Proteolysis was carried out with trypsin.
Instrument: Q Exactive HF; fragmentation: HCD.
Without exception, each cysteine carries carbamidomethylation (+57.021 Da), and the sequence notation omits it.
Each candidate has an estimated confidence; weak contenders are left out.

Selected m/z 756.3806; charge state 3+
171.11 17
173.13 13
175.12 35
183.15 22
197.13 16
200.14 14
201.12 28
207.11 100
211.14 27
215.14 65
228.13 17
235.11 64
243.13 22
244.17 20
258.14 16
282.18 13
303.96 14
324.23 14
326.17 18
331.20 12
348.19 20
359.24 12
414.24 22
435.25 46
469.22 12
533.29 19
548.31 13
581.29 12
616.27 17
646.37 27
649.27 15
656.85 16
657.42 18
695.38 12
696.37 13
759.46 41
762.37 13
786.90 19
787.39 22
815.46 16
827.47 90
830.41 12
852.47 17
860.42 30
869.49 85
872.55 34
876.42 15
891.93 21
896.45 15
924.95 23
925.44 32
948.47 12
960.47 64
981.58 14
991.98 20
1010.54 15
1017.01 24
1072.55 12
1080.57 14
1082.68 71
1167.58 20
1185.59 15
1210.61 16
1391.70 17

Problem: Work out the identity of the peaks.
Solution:
- 175.12: y1
- 207.11: a2
- 235.11: b2
- 326.17: int PDL
- 348.19: b3
- 435.25: y7²⁺
- 656.85: y11²⁺
- 657.42: y5
- 695.38: int PDLNVR
- 786.90: y13²⁺
- 852.47: y7-NH3
- 860.42: y14²⁺
- 869.49: y7
- 924.95: y15²⁺
- 925.44: y15²⁺ isotope
- 960.47: y16²⁺
- 1017.01: y17²⁺

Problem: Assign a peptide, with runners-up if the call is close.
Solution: SFIAEFMESLQDPDLNVRR (0.90)
Likely also present: ELTLM[Oxidation]ALHM[Oxidation]IPLILLTTSPK (3+, m/z 756.43): b2 243.13, y2 244.17, y3 331.20, y5 533.29, y6 646.37, y7 759.46, y8 872.55, y10 1082.68, b10 1185.59